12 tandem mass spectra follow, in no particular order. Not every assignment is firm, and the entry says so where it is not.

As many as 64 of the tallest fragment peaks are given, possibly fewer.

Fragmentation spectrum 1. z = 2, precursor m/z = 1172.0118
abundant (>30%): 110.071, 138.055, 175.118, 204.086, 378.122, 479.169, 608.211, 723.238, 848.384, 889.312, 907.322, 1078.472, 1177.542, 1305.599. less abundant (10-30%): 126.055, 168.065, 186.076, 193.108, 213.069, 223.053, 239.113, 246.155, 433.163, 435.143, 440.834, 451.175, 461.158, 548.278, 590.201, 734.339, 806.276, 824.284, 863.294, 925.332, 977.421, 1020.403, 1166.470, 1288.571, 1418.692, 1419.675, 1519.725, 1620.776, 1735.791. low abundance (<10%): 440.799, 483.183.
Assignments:
110.071 → H immonium
175.118 → y1
213.069 → a2
223.053 → b2-H2O
239.113 → HT internal
246.155 → y2
378.122 → b3
451.175 → a4
461.158 → b4-H2O
479.169 → b4
483.183 → HTED internal
548.278 → y5
590.201 → b5-H2O
608.211 → b5
723.238 → b6
734.339 → y7
806.276 → b7-H2O
824.284 → b7
848.384 → y8
907.322 → b8-H2O
925.332 → b8
977.421 → y9
1020.403 → b9-H2O
1078.472 → y10
1166.470 → b10
1177.542 → y11
1288.571 → y12-NH3
1305.599 → y12
1418.692 → y13
1519.725 → y14
1620.776 → y15
1735.791 → y16
Best candidate: C[Pyro-carbamidomethyl]PHTEDTTIQVTENGESSQAR [70%]; or another sequence or form [30%]
Observed mass: 2342.009 Da

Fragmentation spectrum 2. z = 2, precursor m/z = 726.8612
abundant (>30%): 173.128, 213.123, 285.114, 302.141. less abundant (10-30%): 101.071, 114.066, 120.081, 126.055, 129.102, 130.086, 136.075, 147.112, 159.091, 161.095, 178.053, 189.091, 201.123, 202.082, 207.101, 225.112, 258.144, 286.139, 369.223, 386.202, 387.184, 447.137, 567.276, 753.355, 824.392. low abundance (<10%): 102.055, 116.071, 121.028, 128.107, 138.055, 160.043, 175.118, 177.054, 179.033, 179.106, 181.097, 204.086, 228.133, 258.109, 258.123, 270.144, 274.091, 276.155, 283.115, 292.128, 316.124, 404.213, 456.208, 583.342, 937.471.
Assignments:
101.071 → Q immonium
102.055 → E immonium
129.102 → y1-H2O
130.086 → y1-NH3
136.075 → Y immonium
147.112 → y1
159.091 → W immonium
173.128 → a2
201.123 → b2
258.144 → y2-H2O
270.144 → b3-H2O
276.155 → y2
316.124 → SNN internal
386.202 → y3-H2O
387.184 → y3-NH3
404.213 → y3
567.276 → y4
753.355 → y5
824.392 → y6
937.471 → y7
Best candidate: SISNNLAWYQEK [99%]
Modifications: none; Mass error: +2.3 ppm; Bond coverage: 8 of 11; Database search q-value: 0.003; Taxon: Rattus norvegicus; Observed mass: 1451.708 Da

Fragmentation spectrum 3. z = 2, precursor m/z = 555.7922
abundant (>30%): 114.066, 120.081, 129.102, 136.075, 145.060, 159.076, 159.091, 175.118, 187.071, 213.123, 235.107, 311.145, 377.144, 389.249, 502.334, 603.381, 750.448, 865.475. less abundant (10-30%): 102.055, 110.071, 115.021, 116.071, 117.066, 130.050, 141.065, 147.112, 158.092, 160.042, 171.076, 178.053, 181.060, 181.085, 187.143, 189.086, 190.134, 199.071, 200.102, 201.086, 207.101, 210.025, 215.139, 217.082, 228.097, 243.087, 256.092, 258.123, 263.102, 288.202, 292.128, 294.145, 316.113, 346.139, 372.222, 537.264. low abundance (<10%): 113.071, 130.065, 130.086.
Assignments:
117.066 → a2
120.081 → F immonium
145.060 → b2
158.092 → y1-NH3
175.118 → y1
228.097 → b3-H2O
288.202 → y2
372.222 → y3-NH3
389.249 → y3
502.334 → y4
603.381 → y5
750.448 → y6
865.475 → y7
Best candidate: SGTDFTLTIR [99%]
Modifications: none; Mass error: -1.7 ppm; Bond coverage: 8 of 9; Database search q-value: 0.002; Observed mass: 1109.570 Da; Peptide ends: one end was not made by the enzyme

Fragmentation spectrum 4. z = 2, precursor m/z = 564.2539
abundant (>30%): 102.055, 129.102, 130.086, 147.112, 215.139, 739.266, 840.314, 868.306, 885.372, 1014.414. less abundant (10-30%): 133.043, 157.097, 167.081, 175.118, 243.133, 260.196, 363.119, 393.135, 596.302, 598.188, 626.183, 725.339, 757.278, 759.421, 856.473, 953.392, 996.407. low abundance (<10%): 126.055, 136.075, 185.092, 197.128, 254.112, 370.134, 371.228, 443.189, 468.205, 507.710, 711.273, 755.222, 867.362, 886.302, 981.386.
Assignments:
102.055 → E immonium
129.102 → y1-H2O
130.086 → y1-NH3
133.043 → C(cam) immonium
147.112 → y1
215.139 → a2
243.133 → b2
260.196 → y2
443.189 → y7 2+
507.710 → y8 2+
596.302 → y5
725.339 → y6
840.314 → a7
867.362 → y7-H2O
868.306 → b7
885.372 → y7
953.392 → a8
981.386 → b8
996.407 → y8-H2O
1014.414 → y8
Best candidate: LEC[Carbamidomethyl]EANEIK + a sodium ion in place of a proton (+21.982 Da) (site open) [90%]
Observed mass: 1126.493 Da

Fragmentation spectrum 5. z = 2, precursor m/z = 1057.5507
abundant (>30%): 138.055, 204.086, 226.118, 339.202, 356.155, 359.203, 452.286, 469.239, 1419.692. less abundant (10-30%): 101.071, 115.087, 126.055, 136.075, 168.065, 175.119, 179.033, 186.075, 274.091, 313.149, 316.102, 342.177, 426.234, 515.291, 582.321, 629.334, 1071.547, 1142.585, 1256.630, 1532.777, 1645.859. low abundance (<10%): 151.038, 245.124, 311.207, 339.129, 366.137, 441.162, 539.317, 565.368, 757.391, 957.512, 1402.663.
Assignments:
101.071 → Q immonium
136.075 → Y immonium
175.119 → y1
226.118 → PQ internal
245.124 → y2-NH3
339.129 → b3-NH3
339.202 → PQL internal
342.177 → y3-NH3
356.155 → b3
359.203 → y3
452.286 → PQLL internal
469.239 → b4
515.291 → y5
565.368 → PQLLI internal
582.321 → b5
629.334 → y6
757.391 → y7
957.512 → y9
1071.547 → y10
1142.585 → y11
1256.630 → y12
1402.663 → y13-NH3
1419.692 → y13
1532.777 → y14
1645.859 → y15
Best candidate: [Carbamyl]-SPQLLIYNANSLQNGVPSR [85%]; or another sequence or form [15%]
Modifications: carbamylation on the N-terminus; Mass error: -2.3 ppm; Bond coverage: 13 of 18; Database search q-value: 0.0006; Observed mass: 2113.087 Da

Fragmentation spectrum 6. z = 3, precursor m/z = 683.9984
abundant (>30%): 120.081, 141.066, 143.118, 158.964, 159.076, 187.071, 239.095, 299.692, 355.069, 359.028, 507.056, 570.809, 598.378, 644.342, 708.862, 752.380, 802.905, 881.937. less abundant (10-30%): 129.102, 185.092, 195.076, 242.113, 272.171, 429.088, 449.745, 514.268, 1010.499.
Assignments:
120.081 → F immonium
159.076 → a2
187.071 → b2
272.171 → y2
299.692 → y5 2+
449.745 → y9 2+
514.268 → y10 2+
570.809 → y11 2+
598.378 → y5
644.342 → y12 2+
708.862 → y13 2+
752.380 → y14 2+
802.905 → y15 2+
881.937 → y17 2+
1010.499 → y10-NH3
Best candidate: ADTGTTSEFIEAGGDIRGPR [99%]
Modifications: none; Mass error: -1.4 ppm; Bond coverage: 11 of 19; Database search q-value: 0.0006; Taxon: Rattus norvegicus; Observed mass: 2048.973 Da; Peptide ends: one end was not made by the enzyme

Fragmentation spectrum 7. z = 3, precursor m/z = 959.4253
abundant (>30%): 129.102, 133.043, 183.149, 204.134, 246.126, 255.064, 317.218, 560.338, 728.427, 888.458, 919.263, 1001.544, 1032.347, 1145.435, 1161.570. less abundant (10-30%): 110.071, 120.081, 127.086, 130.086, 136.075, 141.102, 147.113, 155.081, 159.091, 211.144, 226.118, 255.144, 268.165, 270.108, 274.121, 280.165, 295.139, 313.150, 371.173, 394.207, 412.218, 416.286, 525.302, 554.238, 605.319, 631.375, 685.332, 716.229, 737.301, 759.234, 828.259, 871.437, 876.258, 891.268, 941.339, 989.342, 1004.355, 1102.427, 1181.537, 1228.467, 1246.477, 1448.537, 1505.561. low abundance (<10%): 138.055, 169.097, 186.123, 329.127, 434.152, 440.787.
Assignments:
110.071 → H immonium
127.086 → GP-CO internal
129.102 → y1-H2O
130.086 → y1-NH3
133.043 → C(cam) immonium
141.102 → PA-CO internal
147.113 → y1
155.081 → GP internal
169.097 → PA internal
183.149 → PL-CO internal
186.123 → y2-H2O
204.134 → y2
211.144 → PL internal
226.118 → PAG internal
246.126 → C[Carbamidomethyl]I-CO internal
268.165 → GPL internal
270.108 → DGP internal
274.121 → C[Carbamidomethyl]I internal
313.150 → PAGS internal
317.218 → y3
329.127 → C[Carbamidomethyl]PA internal
371.173 → PLC[Carbamidomethyl] internal
412.218 → PAGSV internal
416.286 → y4
434.152 → C[Carbamidomethyl]IC[Carbamidomethyl] internal
525.302 → PAGSVL internal
560.338 → y6
631.375 → y7
728.427 → y8
759.234 → b6
871.437 → y9-NH3
888.458 → y9
891.268 → a7
919.263 → b7
1001.544 → y10
1004.355 → a8
1032.347 → b8
1145.435 → b9
1161.570 → y11
1228.467 → b10-H2O
1246.477 → b10
1448.537 → b12
1505.561 → b13
Best candidate: [Carbamyl]-SEC[Carbamidomethyl]SHDC[Carbamidomethyl]ILTSDGPLC[Carbamidomethyl]IC[Carbamidomethyl]PAGSVLGK [70%]; or another sequence or form [30%]
Observed mass: 2875.254 Da

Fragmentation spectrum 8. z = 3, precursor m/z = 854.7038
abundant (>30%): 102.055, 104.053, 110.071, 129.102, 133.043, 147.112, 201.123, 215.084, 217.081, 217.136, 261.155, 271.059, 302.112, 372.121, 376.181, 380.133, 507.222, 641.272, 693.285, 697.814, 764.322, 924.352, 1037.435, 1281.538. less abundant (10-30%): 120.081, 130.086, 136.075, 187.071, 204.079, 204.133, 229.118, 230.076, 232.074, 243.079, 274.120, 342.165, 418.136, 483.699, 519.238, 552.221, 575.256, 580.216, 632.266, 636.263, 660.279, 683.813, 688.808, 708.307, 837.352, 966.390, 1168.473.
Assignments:
102.055 → E immonium
104.053 → M immonium
110.071 → H immonium
129.102 → y1-H2O
130.086 → y1-NH3
133.043 → C(cam) immonium
147.112 → y1
187.071 → GE internal
201.123 → VT internal
204.079 → C[Carbamidomethyl]A-CO internal
204.133 → y2
215.084 → a2
217.081 → TD internal
229.118 → VE internal
230.076 → DGG internal
232.074 → C[Carbamidomethyl]A internal
243.079 → b2
261.155 → y3
274.120 → LC[Carbamidomethyl] internal
372.121 → b3
376.181 → y4
418.136 → C[Carbamidomethyl]AGE internal
483.699 → b8 2+
507.222 → y5
552.221 → a5
580.216 → b5
632.266 → b11-H2O 2+
636.263 → y6
641.272 → b11 2+
688.808 → b12-H2O 2+
693.285 → y7
697.814 → b12 2+
708.307 → b6
764.322 → y8
837.352 → b7
924.352 → y9
966.390 → b8
1037.435 → y10
1168.473 → y11
1281.538 → b11
Best candidate: C[Pyro-carbamidomethyl]VEAHKEEVTDLMLC[Carbamidomethyl]AGEMDGGK [75%]; or another sequence or form [25%]
Observed mass: 2561.090 Da

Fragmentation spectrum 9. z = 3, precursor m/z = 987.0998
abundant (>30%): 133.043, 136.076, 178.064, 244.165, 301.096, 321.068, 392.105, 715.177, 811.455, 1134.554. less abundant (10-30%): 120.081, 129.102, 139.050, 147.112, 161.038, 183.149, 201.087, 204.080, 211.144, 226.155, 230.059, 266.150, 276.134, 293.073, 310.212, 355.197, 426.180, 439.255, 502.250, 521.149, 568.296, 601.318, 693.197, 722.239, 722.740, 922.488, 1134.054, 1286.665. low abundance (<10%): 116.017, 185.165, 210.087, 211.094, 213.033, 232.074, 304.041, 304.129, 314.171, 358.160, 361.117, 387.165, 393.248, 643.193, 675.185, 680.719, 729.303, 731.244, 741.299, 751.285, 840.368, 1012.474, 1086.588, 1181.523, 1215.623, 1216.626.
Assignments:
120.081 → F immonium
129.102 → y1-H2O
133.043 → a1
136.076 → Y immonium
147.112 → y1
183.149 → PL-CO internal
201.087 → AE internal
204.080 → C[Carbamidomethyl]A-CO internal
211.144 → PL internal
226.155 → y2-H2O
232.074 → C[Carbamidomethyl]A internal
244.165 → y2
266.150 → PPA internal
276.134 → FQ internal
293.073 → a2
310.212 → PLV internal
314.171 → LAE internal
321.068 → b2
355.197 → y3-H2O
358.160 → VEE internal
361.117 → C[Carbamidomethyl]AE internal
392.105 → b3
426.180 → PPAC[Carbamidomethyl] internal
439.255 → PLVE internal
502.250 → y4
521.149 → b4
568.296 → PLVEE internal
601.318 → y5
715.177 → b6
811.455 → y7
922.488 → y8-NH3
1086.588 → y9
1215.623 → y10
1216.626 → y10 isotope
1286.665 → y11
Best candidate: C[Carbamidomethyl]C[Carbamidomethyl]AEGDPPAC[Carbamidomethyl]YGTVLAEFQPLVEEPK, carrying a sodium ion in place of a proton (+21.982 Da) at an undetermined site [40%]; or another sequence or form [60%]
Observed mass: 2958.278 Da

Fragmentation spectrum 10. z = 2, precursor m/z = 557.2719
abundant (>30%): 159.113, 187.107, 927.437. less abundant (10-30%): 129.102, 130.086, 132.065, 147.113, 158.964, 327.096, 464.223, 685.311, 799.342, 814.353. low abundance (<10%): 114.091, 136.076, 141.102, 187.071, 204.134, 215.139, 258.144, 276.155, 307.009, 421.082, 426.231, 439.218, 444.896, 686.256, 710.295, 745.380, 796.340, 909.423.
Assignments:
129.102 → y1-H2O
130.086 → y1-NH3
147.113 → y1
159.113 → a2
187.071 → EG internal
187.107 → b2
204.134 → y2
258.144 → LSG internal
464.223 → y9 2+
685.311 → y7
710.295 → b7
796.340 → y8-H2O
814.353 → y8
909.423 → y9-H2O
927.437 → y9
Best candidate: SVIEGSDLSGK and a sodium ion in place of a proton (+21.982 Da), position not fixed by the fragments [90%]
Taxon: Rattus norvegicus; Observed mass: 1112.529 Da

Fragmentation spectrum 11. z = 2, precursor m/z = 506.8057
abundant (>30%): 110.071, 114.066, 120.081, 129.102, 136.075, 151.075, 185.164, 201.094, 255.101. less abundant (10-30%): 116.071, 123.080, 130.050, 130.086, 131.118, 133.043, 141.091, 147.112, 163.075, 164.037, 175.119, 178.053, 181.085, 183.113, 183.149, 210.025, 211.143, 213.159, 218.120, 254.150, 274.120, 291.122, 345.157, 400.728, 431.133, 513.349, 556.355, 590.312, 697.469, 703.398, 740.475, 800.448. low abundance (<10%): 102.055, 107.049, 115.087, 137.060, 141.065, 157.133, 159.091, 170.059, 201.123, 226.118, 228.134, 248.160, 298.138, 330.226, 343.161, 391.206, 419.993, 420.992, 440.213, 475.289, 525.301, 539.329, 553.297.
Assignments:
129.102 → y1-H2O
130.086 → y1-NH3
147.112 → y1
185.164 → a2
213.159 → b2
248.160 → y2
400.728 → y7 2+
475.289 → y4
590.312 → y5
703.398 → y6
800.448 → y7
Best candidate: IVPLDNLTK [95%]
Modifications: none; Mass error: +0.4 ppm; Bond coverage: 6 of 8; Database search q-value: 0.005; Taxon: Rattus norvegicus; Observed mass: 1011.597 Da; Peptide ends: one end was not made by the enzyme

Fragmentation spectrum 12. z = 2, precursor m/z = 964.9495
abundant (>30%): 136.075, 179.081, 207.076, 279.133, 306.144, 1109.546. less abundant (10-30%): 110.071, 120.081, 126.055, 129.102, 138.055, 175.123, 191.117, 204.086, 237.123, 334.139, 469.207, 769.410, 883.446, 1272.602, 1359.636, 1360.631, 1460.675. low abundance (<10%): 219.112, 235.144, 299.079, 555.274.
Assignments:
110.071 → H immonium
120.081 → F immonium
136.075 → Y immonium
179.081 → a1
207.076 → b1
306.144 → b2
469.207 → b3
555.274 → y9 2+
769.410 → y6
883.446 → y7
1109.546 → y9
1272.602 → y10
1359.636 → y11
1360.631 → y11 isotope
1460.675 → y12
Best candidate: [Carbamyl]-YVYTSYPENPNHVFR [90%]
Modifications: carbamylation on the N-terminus; Mass error: -0.4 ppm; Bond coverage: 8 of 14; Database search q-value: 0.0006; Taxon: Rattus norvegicus; Observed mass: 1927.884 Da

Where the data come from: Species: Rattus norvegicus. The sample was digested using trypsin.